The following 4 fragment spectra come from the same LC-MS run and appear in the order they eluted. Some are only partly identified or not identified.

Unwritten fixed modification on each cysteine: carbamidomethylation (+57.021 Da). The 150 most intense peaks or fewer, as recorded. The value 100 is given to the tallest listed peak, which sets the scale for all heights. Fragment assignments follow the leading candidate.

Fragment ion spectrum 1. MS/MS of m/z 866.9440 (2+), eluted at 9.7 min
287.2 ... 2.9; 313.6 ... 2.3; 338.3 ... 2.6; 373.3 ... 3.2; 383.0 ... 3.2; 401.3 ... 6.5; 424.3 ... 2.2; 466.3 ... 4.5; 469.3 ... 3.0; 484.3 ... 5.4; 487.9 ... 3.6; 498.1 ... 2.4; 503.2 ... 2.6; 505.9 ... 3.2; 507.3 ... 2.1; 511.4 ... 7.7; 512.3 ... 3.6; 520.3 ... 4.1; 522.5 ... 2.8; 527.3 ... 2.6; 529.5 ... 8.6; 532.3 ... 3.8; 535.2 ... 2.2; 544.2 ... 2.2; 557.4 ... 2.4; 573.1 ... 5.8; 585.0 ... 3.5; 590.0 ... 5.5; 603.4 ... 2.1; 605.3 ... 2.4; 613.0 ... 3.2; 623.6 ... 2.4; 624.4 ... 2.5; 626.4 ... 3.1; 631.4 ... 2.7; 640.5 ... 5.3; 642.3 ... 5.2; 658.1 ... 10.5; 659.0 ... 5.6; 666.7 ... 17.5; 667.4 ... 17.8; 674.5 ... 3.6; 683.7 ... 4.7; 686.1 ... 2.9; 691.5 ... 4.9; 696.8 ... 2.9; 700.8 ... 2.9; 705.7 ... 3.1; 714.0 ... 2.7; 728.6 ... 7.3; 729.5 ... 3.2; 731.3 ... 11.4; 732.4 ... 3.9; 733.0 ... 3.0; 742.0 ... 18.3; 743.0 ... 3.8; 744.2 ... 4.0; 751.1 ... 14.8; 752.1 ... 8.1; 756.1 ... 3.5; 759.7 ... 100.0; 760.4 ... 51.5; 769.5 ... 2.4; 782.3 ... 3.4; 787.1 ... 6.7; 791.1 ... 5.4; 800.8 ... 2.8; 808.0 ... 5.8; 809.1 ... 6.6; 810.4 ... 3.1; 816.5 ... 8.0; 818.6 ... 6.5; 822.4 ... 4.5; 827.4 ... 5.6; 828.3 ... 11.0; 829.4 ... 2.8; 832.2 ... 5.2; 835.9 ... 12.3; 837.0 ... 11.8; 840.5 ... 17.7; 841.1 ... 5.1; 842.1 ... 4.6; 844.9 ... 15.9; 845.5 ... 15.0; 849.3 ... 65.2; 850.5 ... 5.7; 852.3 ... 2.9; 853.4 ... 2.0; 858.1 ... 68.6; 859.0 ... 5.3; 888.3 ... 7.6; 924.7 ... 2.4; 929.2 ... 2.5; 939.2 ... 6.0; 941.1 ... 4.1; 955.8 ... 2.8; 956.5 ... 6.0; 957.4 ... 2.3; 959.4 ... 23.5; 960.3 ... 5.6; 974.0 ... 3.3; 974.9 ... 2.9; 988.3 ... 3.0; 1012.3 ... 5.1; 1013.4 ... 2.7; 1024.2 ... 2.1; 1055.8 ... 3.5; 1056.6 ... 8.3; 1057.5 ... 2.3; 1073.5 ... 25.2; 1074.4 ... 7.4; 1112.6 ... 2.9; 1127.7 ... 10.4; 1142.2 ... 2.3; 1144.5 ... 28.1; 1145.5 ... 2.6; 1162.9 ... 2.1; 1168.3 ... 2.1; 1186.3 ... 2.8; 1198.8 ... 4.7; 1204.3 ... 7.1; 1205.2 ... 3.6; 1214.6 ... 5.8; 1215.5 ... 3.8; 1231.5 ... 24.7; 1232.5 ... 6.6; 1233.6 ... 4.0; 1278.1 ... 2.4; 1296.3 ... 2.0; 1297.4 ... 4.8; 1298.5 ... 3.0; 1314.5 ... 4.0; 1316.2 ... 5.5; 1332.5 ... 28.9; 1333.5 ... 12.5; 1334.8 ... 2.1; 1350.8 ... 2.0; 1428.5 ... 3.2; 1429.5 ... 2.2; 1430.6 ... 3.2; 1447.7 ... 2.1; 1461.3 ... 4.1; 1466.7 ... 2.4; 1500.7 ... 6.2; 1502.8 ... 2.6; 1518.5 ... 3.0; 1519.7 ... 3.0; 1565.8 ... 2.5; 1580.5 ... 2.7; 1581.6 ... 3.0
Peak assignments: nothing assigned
Match: unassigned

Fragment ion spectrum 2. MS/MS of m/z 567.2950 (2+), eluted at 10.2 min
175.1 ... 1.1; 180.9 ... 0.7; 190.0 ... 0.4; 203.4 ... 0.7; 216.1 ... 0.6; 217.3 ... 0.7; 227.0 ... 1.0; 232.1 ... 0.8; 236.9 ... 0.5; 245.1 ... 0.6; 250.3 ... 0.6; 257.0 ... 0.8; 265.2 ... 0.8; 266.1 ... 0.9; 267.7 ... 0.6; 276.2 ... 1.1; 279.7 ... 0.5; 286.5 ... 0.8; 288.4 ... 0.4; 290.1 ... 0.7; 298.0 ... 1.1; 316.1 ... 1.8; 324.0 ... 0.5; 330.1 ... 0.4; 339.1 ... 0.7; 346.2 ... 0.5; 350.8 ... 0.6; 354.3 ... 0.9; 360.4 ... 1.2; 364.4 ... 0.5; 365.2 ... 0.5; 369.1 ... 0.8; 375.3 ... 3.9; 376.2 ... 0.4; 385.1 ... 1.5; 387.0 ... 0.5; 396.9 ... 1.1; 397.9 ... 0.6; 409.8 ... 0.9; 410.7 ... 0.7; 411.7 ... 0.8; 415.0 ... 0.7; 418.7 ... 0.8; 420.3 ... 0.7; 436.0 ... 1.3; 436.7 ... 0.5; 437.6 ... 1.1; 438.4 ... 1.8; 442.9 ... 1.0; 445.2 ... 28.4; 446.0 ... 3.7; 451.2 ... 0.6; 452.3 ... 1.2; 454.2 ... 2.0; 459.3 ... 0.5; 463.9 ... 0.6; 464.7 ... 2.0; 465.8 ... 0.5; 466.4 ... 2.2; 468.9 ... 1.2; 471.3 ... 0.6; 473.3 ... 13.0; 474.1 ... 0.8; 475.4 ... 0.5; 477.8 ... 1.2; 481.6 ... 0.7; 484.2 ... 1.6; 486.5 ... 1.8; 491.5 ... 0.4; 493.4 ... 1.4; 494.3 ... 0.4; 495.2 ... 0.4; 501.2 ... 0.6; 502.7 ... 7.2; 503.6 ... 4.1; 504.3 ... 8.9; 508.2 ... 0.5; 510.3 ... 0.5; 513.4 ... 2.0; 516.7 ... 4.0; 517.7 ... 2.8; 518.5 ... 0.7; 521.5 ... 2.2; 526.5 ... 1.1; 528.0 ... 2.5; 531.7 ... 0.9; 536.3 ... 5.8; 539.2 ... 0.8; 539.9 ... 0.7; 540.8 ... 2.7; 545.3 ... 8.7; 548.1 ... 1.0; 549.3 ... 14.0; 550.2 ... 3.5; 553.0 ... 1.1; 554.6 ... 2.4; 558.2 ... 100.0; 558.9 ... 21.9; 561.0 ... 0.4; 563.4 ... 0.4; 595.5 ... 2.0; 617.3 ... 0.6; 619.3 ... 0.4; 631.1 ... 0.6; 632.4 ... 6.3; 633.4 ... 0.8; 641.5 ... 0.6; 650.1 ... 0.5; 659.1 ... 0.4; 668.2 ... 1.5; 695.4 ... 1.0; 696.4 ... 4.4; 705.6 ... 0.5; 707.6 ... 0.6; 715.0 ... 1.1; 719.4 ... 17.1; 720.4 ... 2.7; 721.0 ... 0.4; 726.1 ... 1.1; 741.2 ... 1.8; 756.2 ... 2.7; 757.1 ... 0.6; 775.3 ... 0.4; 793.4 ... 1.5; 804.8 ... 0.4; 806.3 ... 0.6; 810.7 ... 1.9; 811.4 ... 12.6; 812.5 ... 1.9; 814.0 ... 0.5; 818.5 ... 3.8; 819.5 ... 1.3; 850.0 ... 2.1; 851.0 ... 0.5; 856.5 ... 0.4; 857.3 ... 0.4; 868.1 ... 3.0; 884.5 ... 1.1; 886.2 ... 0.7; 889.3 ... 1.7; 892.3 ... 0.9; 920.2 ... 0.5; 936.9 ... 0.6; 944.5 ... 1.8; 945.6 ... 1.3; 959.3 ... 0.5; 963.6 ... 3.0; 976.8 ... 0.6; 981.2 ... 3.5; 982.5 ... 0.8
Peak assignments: y3 +VTR = 375.3; y4 +E = 504.3; y5 +K = 632.4; y6 +S = 719.4; y7 +V = 818.5; y8^2 +A = 445.2; y9^2 +D = 502.7; precursor-18^2 = 558.2; y3 M+1 = 376.2; y5 M+1 = 633.4; y6 M+1 = 720.4; y7 M+1 = 819.5
Match: EDAVSKEVTR
ID confidence: 99%
Modifications: none | Chemical formula: C46H80N14O19 | Matched intensity: 45%

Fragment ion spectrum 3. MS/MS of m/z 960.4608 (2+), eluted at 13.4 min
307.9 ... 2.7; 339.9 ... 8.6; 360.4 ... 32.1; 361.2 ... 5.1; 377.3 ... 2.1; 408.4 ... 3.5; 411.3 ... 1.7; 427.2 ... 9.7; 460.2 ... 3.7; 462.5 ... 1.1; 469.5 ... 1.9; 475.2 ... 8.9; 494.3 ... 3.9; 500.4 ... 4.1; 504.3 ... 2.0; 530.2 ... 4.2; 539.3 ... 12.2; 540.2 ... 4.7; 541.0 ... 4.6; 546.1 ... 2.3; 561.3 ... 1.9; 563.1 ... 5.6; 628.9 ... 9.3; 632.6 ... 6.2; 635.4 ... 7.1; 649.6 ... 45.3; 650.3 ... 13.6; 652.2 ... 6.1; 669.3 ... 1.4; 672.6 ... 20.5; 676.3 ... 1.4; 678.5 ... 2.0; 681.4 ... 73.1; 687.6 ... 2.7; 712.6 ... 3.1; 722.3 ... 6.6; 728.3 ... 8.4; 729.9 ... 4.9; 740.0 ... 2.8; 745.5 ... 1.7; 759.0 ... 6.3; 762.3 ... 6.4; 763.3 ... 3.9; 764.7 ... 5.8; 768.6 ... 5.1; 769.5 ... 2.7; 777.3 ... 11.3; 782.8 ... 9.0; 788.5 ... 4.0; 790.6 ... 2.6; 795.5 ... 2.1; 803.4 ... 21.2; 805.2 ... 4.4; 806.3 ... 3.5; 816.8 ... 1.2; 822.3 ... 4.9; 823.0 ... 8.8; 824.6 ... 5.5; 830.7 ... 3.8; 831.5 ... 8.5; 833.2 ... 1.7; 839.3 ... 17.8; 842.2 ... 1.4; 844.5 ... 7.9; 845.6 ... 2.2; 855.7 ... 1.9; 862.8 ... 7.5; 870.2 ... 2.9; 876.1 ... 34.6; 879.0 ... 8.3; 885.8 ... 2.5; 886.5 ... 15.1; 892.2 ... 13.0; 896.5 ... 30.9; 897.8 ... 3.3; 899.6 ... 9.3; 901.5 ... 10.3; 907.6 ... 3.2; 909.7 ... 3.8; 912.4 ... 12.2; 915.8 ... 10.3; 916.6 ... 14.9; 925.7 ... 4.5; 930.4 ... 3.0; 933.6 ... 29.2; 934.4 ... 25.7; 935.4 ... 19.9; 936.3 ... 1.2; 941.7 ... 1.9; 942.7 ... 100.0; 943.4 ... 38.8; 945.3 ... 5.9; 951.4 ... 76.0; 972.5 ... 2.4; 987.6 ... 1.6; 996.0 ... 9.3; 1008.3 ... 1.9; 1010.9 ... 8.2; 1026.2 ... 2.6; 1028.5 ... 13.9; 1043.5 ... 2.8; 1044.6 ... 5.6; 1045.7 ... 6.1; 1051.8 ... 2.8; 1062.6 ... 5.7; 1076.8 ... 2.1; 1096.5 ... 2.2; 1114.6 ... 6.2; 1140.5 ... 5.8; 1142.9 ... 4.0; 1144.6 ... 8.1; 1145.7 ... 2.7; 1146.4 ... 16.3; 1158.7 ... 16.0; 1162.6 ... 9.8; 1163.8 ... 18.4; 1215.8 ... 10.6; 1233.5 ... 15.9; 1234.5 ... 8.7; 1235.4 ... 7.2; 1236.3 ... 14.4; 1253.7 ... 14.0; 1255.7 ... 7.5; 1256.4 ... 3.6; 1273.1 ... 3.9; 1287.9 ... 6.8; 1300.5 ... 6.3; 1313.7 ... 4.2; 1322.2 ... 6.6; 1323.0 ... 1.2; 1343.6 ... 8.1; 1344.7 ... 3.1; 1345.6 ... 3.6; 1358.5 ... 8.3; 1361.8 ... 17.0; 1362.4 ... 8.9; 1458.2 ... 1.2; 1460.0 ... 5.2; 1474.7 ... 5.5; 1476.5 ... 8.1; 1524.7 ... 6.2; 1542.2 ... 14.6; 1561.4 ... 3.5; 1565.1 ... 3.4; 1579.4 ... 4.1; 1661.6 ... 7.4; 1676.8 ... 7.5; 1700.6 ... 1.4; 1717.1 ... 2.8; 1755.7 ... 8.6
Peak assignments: y3 +RGK = 360.4; y4 +D = 475.2; y6 +SS = 649.6; y9 +GNI = 933.6; y11 +TQ = 1162.6; y12 +A = 1233.5; y13 +Q = 1361.8; y13^2 = 681.4; y15^2 +SD = 782.8; b6 = 687.6; b11 = 1158.7; b13 +IS = 1358.5; y9-17 = 916.6; y11-18 = 1144.6; y13-18^2 = 672.6; b4-17 = 427.2; b11-18 = 1140.5; b12-18 = 1253.7; a8 = 831.5; precursor-18^2 = 951.4; y3 M+1 = 361.2; y12 M+1 = 1234.5
Match: EINSDQATQGNISSDRGK
ID confidence: 99%
Modifications: none | Chemical formula: C75H126N26O33 | Matched intensity: 32%

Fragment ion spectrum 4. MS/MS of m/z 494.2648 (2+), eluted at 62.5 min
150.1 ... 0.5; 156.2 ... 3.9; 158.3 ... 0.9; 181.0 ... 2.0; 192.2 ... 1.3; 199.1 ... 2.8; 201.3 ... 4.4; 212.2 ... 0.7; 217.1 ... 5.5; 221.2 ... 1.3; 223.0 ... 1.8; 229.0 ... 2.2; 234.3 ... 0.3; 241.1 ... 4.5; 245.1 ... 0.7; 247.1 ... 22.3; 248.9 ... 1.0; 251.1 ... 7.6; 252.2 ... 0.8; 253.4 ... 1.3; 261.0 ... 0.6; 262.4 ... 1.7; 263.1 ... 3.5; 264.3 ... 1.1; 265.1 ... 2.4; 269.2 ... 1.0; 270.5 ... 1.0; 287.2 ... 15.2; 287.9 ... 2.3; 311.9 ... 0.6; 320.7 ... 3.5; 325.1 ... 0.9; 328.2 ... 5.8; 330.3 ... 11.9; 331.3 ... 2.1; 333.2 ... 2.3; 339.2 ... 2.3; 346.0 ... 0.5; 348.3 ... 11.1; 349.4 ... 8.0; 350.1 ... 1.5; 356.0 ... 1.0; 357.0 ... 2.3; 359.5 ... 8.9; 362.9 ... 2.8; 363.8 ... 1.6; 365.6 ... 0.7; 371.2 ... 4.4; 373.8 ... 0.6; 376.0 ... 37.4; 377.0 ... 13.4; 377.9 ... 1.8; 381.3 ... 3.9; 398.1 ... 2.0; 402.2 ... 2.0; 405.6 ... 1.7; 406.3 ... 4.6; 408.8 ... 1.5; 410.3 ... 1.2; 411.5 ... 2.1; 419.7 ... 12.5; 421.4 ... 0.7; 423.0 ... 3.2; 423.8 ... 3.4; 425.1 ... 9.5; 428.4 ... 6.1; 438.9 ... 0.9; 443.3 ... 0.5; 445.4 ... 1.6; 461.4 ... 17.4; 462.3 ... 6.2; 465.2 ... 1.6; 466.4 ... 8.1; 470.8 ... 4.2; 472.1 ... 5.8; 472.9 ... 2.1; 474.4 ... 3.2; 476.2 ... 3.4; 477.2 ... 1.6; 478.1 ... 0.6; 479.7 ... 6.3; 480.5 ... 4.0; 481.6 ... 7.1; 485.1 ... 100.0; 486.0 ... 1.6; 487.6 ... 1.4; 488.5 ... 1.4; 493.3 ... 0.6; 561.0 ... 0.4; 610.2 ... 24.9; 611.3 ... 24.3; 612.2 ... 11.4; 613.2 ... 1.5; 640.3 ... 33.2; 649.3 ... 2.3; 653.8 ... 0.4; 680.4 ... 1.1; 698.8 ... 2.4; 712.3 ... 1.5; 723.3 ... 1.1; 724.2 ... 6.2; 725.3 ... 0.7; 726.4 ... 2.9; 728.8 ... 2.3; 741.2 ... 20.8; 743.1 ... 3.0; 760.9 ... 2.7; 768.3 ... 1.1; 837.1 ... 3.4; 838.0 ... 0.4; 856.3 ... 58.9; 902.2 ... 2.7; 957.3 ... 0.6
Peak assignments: nothing assigned
Match: not identified

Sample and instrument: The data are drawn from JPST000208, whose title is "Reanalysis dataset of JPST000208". The sample was prepared from Homo sapiens. Conditions of this sample: material: cultured cells; health: colorectal cancer; mixed cell lines: SW480 (non-metastatic) and SW620 (metastatic). The protease used was trypsin. For these measurements the instrument was LTQ Orbitrap Velos. Fragment tolerance: 0.5 m/z.